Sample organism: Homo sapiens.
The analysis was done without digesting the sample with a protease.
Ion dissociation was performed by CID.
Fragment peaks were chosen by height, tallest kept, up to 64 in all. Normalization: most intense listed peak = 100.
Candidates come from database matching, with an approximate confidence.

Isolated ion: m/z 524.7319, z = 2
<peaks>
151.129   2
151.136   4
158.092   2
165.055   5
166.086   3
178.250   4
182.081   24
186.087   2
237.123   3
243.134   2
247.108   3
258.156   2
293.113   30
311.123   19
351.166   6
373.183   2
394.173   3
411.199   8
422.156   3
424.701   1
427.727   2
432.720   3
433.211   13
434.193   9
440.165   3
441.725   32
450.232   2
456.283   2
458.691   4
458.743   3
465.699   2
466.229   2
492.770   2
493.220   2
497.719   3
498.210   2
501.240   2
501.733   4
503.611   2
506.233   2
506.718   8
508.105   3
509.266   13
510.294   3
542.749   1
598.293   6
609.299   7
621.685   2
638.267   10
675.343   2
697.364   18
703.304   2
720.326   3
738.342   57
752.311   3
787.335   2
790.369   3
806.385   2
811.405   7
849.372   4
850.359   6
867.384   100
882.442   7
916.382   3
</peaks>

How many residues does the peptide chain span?
9 residues long.

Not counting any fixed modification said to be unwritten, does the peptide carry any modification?
No modification to report.

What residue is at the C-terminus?
Residue: tyrosine (Y).

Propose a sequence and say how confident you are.
#1 QPANPTEEY: firm, 99%

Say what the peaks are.
| m/z | ion |
|---|---|
| 158.092 | internal AN-CO |
| 182.081 | y1 |
| 186.087 | internal AN |
| 293.113 | y2-H2O |
| 311.123 | y2 |
| 394.173 | b4-NH3 |
| 411.199 | b4 |
| 422.156 | y3-H2O |
| 440.165 | y3 |
| 609.299 | b6 |
| 638.267 | y5 |
| 720.326 | b7-H2O |
| 738.342 | b7 |
| 752.311 | y6 |
| 849.372 | b8-H2O |
| 850.359 | b8-NH3 |
| 867.384 | b8 |
Another precursor seems to contribute: TRDPQVNAF (2+, m/z 524.26): y1 166.086, y2 237.123, b2 258.156, y3 351.166, b3 373.183, y4 450.232, b5 598.293, y6 675.343, b6 697.364, y7 790.369, b7 811.405, b8 882.442